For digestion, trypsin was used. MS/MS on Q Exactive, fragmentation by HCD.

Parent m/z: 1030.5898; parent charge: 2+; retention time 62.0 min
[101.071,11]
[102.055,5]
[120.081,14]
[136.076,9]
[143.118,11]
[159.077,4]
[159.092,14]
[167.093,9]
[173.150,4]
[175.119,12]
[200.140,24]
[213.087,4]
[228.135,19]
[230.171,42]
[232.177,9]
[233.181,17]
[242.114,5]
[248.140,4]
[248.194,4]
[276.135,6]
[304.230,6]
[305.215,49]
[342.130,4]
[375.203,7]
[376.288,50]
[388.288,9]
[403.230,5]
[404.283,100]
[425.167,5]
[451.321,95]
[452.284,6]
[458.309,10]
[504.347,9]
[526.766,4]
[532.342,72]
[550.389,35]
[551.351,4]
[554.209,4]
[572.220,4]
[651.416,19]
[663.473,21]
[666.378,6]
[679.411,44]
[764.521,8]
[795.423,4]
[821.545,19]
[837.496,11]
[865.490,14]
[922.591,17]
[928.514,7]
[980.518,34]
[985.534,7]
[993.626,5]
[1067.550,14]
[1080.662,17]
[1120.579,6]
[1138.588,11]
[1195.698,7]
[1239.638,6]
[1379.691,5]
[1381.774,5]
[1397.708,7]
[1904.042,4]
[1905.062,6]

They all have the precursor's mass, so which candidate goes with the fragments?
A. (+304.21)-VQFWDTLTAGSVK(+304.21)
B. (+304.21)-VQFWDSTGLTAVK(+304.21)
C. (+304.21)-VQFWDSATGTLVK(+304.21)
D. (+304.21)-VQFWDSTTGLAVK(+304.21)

(+304.21)-VQFWDSATGTLVK(+304.21) (C). Tally of matched b and y ions: 10 for A, 12 for B, 19 for C and 12 for D.

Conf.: 99%
Fragment matches: imm Q (101.071), imm F (120.081), SA internal (159.077), imm W (159.092), QF-CO internal (248.140), QF internal (276.135), whole tag (305.215), a1 (376.288), b1 (404.283), y1 (451.321), a2 (504.347), b2 (532.342), y2 (550.389), a3 (651.416), y3 (663.473), b3 (679.411), y4 (764.521), y5 (821.545), a4 (837.496), b4 (865.490), y6 (922.591), b5 (980.518), y7 (993.626), b6 (1067.550), y8 (1080.662), b7-H2O (1120.579), b7 (1138.588), y9 (1195.698), b8 (1239.638), b10-H2O (1379.691), y10 (1381.774), b10 (1397.708)